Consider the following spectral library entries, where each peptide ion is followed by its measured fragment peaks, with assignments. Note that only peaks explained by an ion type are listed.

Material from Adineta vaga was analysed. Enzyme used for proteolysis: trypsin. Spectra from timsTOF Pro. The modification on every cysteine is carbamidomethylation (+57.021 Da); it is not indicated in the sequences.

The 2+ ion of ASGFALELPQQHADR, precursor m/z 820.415
276.135 : 19 internal-GFA; 292.128 : 19 internal-SGF; 335.172 : 76 a4; 345.157 : 24 b4-H2O; 361.184 : 57 y3; 363.167 : 103 b4;
406.209 : 73 a5; 416.196 : 38 b5-H2O; 426.210 : 25 y7++; 434.204 : 120 b5; 482.754 : 32 y8++; 498.242 : 111 y4;
519.296 : 102 a6; 547.289 : 117 b6; 603.818 : 30 y10++; 626.302 : 75 y5; 631.314 : 30 b12-H2O++; 639.336 : 57 y11++;
648.337 : 104 a7; 658.323 : 67 b7-H2O; 676.330 : 234 b7; 677.306 : 20 internal-PQQHAD; 712.870 : 45 y12++; 741.381 : 70 y13++;
754.364 : 64 y6; 761.422 : 33 a8; 771.408 : 36 b8-H2O; 789.416 : 169 b8; 811.407 : 52 prec-H2O++; 811.907 : 126 prec-NH3++;
834.387 : 73 y7-NH3; 851.413 : 999 y7; 964.495 : 335 y8; 1093.537 : 304 y9; 1142.579 : 28 b11; 1206.620 : 129 y10;
1277.661 : 99 y11
Confidence: 0.99